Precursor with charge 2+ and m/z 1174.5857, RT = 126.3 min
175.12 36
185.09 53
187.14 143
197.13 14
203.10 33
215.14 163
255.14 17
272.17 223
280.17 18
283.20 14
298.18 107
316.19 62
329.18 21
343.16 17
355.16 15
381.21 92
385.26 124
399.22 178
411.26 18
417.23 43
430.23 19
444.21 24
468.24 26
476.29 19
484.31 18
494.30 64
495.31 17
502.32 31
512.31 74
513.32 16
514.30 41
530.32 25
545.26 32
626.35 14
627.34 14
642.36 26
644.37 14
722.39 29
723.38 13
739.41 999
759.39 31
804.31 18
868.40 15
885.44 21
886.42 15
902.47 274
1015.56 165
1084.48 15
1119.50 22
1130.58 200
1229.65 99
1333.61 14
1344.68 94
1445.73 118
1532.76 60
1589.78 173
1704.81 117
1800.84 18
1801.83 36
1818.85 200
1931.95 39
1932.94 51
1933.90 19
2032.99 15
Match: TLTTLNDGSTDVDLYPQELPR
Certainty: 99%
Other candidates: nothing close
Elemental formula: C101H162N26O38
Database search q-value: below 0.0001
Species: Leishmania tarentolae
Measured neutral mass: 2347.157 Da
Peaks accounted for:
m/z 175.12: y1+
m/z 272.17: y2+
m/z 385.26: y3+
m/z 514.30: y4+
m/z 642.36: y5+
m/z 739.41: y6+
m/z 902.47: y7+
m/z 1015.56: y8+
m/z 1130.58: y9+
m/z 1229.65: y10+
m/z 1344.68: y11+
m/z 1445.73: y12+
m/z 1532.76: y13+
m/z 1589.78: y14+
m/z 1704.81: y15+
m/z 1818.85: y16+
m/z 2032.99: y18+
m/z 215.14: b2+
m/z 316.19: b3+
m/z 417.23: b4+
m/z 530.32: b5+
m/z 759.39: b7+
m/z 1333.61: b13+
m/z 255.14: y2-NH3+
m/z 722.39: y6-NH3+
m/z 1800.84: y16-H2O+
m/z 1801.83: y16-NH3+
m/z 197.13: b2-H2O+
m/z 298.18: b3-H2O+
m/z 399.22: b4-H2O+
m/z 512.31: b5-H2O+
m/z 626.35: b6-H2O+
m/z 885.44: b9-H2O+
m/z 886.42: b9-NH3+
m/z 187.14: a2+
m/z 502.32: a5+
m/z 185.09: int TT-H2O
m/z 203.10: int TT
m/z 329.18: int TLN
m/z 343.16: int LND
m/z 355.16: int PQE
m/z 430.23: int TTLN
m/z 444.21: int TLND

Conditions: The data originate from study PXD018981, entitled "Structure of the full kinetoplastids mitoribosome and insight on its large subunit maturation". Species listed for the study: Leishmania tarentolae and Trypanosoma cruzi cruzi. The digest was prepared with trypsin. The mass spectrometer used for acquisition was Q Exactive.